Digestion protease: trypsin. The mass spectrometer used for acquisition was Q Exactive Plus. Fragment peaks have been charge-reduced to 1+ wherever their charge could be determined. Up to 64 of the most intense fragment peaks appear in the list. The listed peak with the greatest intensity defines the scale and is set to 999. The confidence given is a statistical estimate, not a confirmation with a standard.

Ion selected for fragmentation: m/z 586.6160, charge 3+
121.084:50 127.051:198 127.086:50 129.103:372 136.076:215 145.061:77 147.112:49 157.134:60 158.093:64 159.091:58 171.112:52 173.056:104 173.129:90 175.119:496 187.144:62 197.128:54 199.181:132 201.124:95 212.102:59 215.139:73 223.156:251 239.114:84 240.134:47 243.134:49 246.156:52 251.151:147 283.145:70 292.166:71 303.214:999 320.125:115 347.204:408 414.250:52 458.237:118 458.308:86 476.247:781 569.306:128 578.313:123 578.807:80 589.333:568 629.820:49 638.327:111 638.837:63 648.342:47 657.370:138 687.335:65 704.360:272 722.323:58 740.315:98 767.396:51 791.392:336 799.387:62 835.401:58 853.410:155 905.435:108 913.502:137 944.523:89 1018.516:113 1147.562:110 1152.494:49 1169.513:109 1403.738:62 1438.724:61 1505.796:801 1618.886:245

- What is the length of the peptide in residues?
  Its length is 15 residues.

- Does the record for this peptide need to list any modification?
  No, there is none to report.

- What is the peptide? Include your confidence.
  GDFYKELNSDLETAR, 99%

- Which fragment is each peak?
  * 136.076 = immonium Y
* 145.061 = a2
* 158.093 = y1-NH3
* 173.056 = b2
* 175.119 = y1
* 215.139 = int(EL-CO)
* 243.134 = int(EL)
* 246.156 = y2
* 292.166 = int(YK)
* 320.125 = b3
* 347.204 = y3
* 458.237 = y4-H2O
* 476.247 = y4
* 589.333 = y5
* 629.820 = y11-NH3++
* 638.327 = y11++
* 638.837 = y11++ isotope
* 687.335 = y6-NH3
* 704.360 = y6
* 722.323 = b6-H2O
* 791.392 = y7
* 835.401 = b7-H2O
* 853.410 = b7
* 905.435 = y8
* 1018.516 = y9
* 1147.562 = y10
* 1152.494 = b10-NH3
* 1169.513 = b10
* 1438.724 = y12